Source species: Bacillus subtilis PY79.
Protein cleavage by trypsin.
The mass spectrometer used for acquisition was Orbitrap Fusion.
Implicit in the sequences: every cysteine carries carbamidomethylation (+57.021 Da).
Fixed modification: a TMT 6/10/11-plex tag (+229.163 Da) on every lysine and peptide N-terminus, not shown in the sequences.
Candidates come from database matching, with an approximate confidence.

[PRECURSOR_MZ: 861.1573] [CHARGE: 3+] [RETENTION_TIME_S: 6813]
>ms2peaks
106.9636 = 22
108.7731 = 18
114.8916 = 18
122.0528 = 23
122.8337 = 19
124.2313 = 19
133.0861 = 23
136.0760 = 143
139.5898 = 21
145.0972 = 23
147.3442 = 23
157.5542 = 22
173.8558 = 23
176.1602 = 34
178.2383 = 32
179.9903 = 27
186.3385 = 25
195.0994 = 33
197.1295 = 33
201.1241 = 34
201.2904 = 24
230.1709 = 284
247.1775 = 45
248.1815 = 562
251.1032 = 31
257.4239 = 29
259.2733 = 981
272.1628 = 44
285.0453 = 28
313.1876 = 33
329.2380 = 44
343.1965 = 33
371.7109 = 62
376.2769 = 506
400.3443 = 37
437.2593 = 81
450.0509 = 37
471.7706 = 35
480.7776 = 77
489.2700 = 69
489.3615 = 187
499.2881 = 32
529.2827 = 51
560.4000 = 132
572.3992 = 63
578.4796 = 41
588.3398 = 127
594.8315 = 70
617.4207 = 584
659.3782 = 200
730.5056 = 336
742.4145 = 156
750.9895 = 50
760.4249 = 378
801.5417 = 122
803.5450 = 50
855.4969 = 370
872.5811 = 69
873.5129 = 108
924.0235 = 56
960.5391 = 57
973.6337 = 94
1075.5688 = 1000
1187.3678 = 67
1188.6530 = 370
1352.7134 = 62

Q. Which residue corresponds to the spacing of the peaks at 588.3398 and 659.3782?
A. The peaks are 71.0384 apart, matching alanine (A) with residue mass 71.0371.

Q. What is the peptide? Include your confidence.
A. VCVATLSDIYSGITAAIGALK (prob. 0.99)

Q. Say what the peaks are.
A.
1075.5688  b8
617.4207  y4
376.2769  y1
760.4249  b5
1188.6530  b9
730.5056  y5
230.1709  cleaved tag
659.3782  b4
489.3615  y2
742.4145  b5-H2O
136.0760  Y immonium
560.4000  y3
588.3398  b3
801.5417  y6
873.5129  b6
973.6337  y8
872.5811  y7
489.2700  b2
960.5391  b7
329.2380  b1
272.1628  internal-VAT
201.1241  internal-LS
313.1876  internal-AAIG
343.1965  internal-GITA
251.1032  internal-YS

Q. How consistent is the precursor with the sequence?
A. theoretical_mz=861.1607; error=-3.9 ppm.

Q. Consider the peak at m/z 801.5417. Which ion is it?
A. m/z: 801.5417 | Ion: y6 | Description: the last 6 residues (AIGALK), charge 1+

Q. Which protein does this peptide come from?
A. Citrate synthase 2 (citZ, P39120), residues 194 to 214.